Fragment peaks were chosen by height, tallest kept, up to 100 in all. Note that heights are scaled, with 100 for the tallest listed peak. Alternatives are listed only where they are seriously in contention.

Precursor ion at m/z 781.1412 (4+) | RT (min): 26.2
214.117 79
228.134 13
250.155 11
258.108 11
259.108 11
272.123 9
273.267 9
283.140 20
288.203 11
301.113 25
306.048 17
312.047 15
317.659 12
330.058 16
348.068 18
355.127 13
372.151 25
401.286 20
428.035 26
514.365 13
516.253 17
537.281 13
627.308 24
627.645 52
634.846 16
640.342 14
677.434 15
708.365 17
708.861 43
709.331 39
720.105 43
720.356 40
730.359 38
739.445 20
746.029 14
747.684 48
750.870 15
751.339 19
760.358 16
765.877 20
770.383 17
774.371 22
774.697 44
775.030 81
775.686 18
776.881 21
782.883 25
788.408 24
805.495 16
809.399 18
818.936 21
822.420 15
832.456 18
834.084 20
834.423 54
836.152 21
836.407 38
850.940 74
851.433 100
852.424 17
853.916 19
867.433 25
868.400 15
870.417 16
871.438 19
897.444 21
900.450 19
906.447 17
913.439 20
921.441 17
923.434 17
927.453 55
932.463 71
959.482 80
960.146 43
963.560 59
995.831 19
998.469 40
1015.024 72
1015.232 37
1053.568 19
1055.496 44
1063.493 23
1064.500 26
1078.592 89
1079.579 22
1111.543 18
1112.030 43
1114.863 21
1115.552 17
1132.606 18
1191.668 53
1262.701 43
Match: SASPPIKW(+31.99)PDFYGIDM(+15.99)PEREQLLAANK
ID confidence: 0.35
Neutral mass: 3120.536 Da
Annotation: y11++ at 634.846 | y12++ at 708.365 | y18+++ at 709.331 | b19+++ at 746.029 | y13++ at 765.877 | p-NH3++++ at 776.881 | y15-CH4SO++ at 818.936 | y14++ at 822.420 | y15++ at 850.940 | b15++ at 853.916 | y16++ at 932.463 | y24+++ at 959.482 | y18++ at 1063.493 | b10 at 1111.543 | y19++ at 1112.030

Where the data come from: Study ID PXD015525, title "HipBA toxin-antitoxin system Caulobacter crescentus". Sample species: Caulobacter vibrioides NA1000. Sample details: strain: NA1000; material: cells; genotype: wild type; time: exponential phase; medium: PYE; extract: SCX fraction, IMAC phosphopeptide enrichment. Proteins were proteolysed with trypsin. Measured on Q Exactive (HCD).